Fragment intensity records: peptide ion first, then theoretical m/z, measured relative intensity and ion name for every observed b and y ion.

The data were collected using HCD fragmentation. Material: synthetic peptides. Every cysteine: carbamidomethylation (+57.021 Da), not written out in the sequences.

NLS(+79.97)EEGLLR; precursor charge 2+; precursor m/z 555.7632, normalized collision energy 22
	175.12,10.0 [y1]
	228.13,52.0 [b2]
	288.20,13.0 [y2]
	395.13,8.0 [b3]
	401.29,2.0 [y3]
	458.31,23.0 [y4]
	498.74,30.0 [y8^2+]
	524.18,3.0 [b4]
	587.35,20.0 [y5]
	653.22,4.0 [b5]
	716.39,21.0 [y6]
	823.32,3.0 [b7]
	883.39,100.0 [y7]
	936.41,2.0 [b8]
	996.48,1.0 [y8]

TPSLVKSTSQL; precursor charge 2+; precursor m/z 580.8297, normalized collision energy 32
	132.10,37.0 [y1]
	199.11,90.0 [b2]
	260.16,15.0 [y2]
	286.14,27.0 [b3]
	347.19,9.0 [y3]
	399.22,33.0 [b4]
	448.24,4.0 [y4]
	451.25,7.0 [b9^2+]
	498.29,40.0 [b5]
	530.31,82.0 [y10^2+]
	535.27,5.0 [y5]
	626.39,7.0 [b6]
	663.37,60.0 [y6]
	713.42,11.0 [b7]
	762.44,78.0 [y7]
	875.52,34.0 [y8]
	901.50,21.0 [b9]
	962.55,100.0 [y9]
	1029.56,14.0 [b10]
	1059.60,9.0 [y10]

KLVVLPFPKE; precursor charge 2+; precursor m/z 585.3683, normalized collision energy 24
	148.06,7.8 [y1]
	242.19,36.4 [b2]
	276.16,13.0 [y2]
	325.73,2.6 [b6^2+]
	341.25,36.4 [b3]
	373.21,100.0 [y3]
	399.27,2.6 [b7^2+]
	440.32,45.5 [b4]
	447.79,2.6 [b8^2+]
	511.84,16.9 [b9^2+]
	520.28,6.5 [y4]
	553.41,68.8 [b5]
	617.33,92.2 [y5]
	650.46,5.2 [b6]
	730.41,40.3 [y6]
	797.53,71.4 [b7]
	829.48,37.7 [y7]
	894.58,5.2 [b8]
	928.55,63.6 [y8]
	1022.68,2.6 [b9]
	1041.63,42.9 [y9]

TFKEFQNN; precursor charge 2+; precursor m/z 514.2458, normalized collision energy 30
	133.06,99.0 [y1]
	247.10,71.0 [y2]
	249.12,51.0 [b2]
	375.16,11.0 [y3]
	391.20,10.0 [b6^2+]
	448.22,7.0 [b7^2+]
	506.26,30.0 [b4]
	653.33,29.0 [b5]
	779.37,100.0 [y6]
	781.39,40.0 [b6]
	895.43,14.0 [b7]
	926.44,19.0 [y7]

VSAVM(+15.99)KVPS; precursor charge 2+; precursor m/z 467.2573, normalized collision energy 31
	187.11,26.0 [b2]
	203.10,100.0 [y2]
	258.14,13.0 [b3]
	338.69,6.0 [y6^2+]
	504.25,5.0 [b5]
	577.30,12.0 [y5]
	632.34,42.0 [b6]
	731.41,19.0 [b7]
	834.44,11.0 [y8]

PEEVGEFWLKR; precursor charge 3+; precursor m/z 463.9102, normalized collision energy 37
	175.12,100.0 [y1]
	227.10,35.0 [b2]
	301.69,8.0 [y4^2+]
	303.21,24.0 [y2]
	356.15,33.0 [b3]
	375.23,13.0 [y5^2+]
	416.30,71.0 [y3]
	455.21,8.0 [b4]
	468.26,10.0 [y7^2+]
	512.24,4.0 [b5]
	602.38,57.0 [y4]
	641.28,7.0 [b6]
	749.45,38.0 [y5]
	935.51,41.0 [y7]
	1034.58,11.0 [y8]